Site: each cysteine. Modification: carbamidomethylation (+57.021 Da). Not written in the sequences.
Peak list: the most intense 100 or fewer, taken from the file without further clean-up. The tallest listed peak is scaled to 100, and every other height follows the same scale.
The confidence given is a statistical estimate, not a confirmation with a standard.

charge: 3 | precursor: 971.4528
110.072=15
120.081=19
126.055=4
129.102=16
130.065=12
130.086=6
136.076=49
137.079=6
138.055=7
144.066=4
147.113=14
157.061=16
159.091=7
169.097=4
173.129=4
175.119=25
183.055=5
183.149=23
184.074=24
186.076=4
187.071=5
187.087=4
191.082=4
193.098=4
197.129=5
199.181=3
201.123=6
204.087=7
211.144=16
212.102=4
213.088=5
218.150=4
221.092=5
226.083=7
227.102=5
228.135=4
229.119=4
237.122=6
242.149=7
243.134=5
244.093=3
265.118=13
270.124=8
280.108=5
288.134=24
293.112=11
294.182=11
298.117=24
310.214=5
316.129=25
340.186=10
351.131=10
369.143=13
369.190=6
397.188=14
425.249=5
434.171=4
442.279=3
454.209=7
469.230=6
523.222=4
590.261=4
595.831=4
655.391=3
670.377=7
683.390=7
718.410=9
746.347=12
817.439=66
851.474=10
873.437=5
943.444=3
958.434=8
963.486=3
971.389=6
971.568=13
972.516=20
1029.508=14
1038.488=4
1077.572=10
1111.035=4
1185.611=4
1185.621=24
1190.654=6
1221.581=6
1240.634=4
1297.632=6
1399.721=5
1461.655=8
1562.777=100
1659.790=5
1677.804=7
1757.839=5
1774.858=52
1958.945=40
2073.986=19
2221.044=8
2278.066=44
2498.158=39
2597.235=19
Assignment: EWVGYGFNGQPN[Deamidated]YVDRPDFPMPAVR (95%)
Modifications: deamidation on N12 | Calculated monoisotopic mass: 2911.3388 Da | Precursor mass error: -0.8 ppm | Share of listed intensity explained: 56% | From protein: Cytochrome c oxidase subunit 4 (LOC118277424, A0A2H1W2G2) | Protein positions: 37-61
Peaks accounted for: 175.119: y1 +R | 442.279: y4 +PAV | 670.377: y6 +PM | 817.439: y7 +F | 1029.508: y9 +PD | 1185.621: y10 +R | 1399.721: y12 +VD | 1562.777: y13 +Y | 1677.804: y14 +N[Deamidated] | 1774.858: y15 +P | 2073.986: y18 +NGQ | 2221.044: y19 +F | 1111.035: y19++ | 2278.066: y20 +G | 2498.158: y22 +GY | 2597.235: y23 +V | 316.129: b2 +EW | 425.249: y4-NH3 | 1659.790: y14-H2O | 1757.839: y15-NH3 | 943.444: y16-NH3++ | 298.117: b2-H2O | 397.188: b3-H2O | 454.209: b4-H2O | 288.134: a2 | 169.097: internal PA | 193.098: internal GY-CO | 213.088: internal PN[Deamidated] | 221.092: internal GY | 369.190: internal DRP | 746.347: internal PN[Deamidated]YVDR | 120.081: Imm-F | 136.076: Imm-Y | 159.091: Imm-W | 137.079: Imm-Y 13C

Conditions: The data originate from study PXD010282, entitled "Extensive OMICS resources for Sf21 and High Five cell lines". The study's record names Spodoptera frugiperda and Trichoplusia ni. Conditions of this sample: strain: Sf21; material: cells; extract: tryptic peptides, high pH reversed-phase prefractionated; method: MaxQuant Andromeda peak list, HCD FTMS. Proteins were subjected to digestion with trypsin. Fragments with a clear isotope pattern were recalculated as singly charged ions.